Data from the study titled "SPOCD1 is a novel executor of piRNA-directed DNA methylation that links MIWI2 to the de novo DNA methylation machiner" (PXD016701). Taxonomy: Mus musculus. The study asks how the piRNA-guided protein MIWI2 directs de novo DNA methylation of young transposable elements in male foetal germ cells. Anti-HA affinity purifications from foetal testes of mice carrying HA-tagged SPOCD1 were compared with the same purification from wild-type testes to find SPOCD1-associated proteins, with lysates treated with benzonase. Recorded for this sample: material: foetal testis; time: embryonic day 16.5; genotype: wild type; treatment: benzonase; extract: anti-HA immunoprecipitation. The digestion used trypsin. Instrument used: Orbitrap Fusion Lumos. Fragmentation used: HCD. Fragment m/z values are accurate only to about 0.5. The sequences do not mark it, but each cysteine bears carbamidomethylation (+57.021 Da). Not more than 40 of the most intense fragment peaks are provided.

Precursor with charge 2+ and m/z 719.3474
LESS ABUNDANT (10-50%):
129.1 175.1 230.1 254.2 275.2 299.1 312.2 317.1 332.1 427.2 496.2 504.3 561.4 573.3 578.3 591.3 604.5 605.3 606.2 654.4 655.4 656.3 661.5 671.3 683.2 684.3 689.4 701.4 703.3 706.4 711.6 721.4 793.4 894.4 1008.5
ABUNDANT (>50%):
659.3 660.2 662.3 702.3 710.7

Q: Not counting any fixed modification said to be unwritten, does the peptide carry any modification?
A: The answer is no.

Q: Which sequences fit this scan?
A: DNSINTSKHEHR
Reliability: very strong, 99%

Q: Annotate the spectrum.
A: 175.1: y1+, 230.1: b2+, 299.1: b3-H2O+, 312.2: y2+, 317.1: b3+, 561.4: y9++, 578.3: y4+, 662.3: y11++, 689.4: y5-NH3+, 706.4: y5+, 793.4: y6+, 894.4: y7+, 1008.5: y8+

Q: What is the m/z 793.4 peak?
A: The identity of the m/z 793.4 peak is y6+: the last 6 residues (SKHEHR), charge 1+.